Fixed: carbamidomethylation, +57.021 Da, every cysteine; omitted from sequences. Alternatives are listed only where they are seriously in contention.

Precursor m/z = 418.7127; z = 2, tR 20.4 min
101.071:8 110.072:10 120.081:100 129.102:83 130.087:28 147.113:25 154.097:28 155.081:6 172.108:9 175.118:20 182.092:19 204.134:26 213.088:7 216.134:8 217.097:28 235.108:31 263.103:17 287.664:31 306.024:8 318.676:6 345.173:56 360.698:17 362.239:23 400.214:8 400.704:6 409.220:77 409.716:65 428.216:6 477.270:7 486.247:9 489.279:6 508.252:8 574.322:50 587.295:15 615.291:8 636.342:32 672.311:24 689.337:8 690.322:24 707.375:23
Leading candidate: FDPDSKK 98%
Modified residues: none | Formula: C37H57N9O13 | Monoisotopic mass: 835.4076 Da | Mass error: +3.9 ppm | Matched intensity: 54% | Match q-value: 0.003 | Protein's organism: Homo sapiens | Observed mass: 835.411 Da
Peak identities:
120.081 → immonium F
129.102 → y1-H2O
130.087 → y1-NH3
147.113 → y1
213.088 → internal-DP
216.134 → internal-SK
235.108 → a2
263.103 → b2
287.664 → y5++
345.173 → y6++
362.239 → y3
428.216 → internal-PDSK
477.270 → y4
574.322 → y5
672.311 → b6-H2O
689.337 → y6
690.322 → b6

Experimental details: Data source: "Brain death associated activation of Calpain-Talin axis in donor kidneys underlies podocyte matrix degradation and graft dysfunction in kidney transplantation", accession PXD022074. This sample is of Homo sapiens origin. Sample conditions: run type: fraction series; material: kidney cortex biopsy, pooled; fraction: gel slice 13. The protein sample was treated with trypsin for digestion. Instrument = Q Exactive HF.